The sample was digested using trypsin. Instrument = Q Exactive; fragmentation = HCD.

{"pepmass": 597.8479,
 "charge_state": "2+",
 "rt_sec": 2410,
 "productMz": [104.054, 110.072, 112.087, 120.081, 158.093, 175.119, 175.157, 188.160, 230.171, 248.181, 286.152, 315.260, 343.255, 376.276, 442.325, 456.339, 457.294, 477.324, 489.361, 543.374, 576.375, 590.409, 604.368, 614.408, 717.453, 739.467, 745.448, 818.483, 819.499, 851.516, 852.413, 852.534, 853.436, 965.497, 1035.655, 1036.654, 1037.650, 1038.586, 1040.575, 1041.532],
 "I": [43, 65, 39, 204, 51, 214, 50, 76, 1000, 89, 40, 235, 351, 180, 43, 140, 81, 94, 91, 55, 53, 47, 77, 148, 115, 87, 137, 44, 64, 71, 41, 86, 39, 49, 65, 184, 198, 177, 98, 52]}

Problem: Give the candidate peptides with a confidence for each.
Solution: (tmt)-LITGMFQR 99%

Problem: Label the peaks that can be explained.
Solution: 104.054 (imm. M), 112.087 (imm. R-NH3), 120.081 (imm. F), 158.093 (y1-NH3), 175.119 (y1), 230.171 (intact tag), 286.152 (y2-NH3), 315.260 (a1), 343.255 (b1), 456.339 (b2), 614.408 (b4), 717.453 (a5), 745.448 (b5)

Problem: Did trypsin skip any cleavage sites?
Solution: There are none.

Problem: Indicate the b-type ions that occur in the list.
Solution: b1, b2, b4 and b5.

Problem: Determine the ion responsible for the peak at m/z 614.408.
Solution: Peak at m/z 614.408, assigned b4: the first 4 residues (LITG), charge 1+.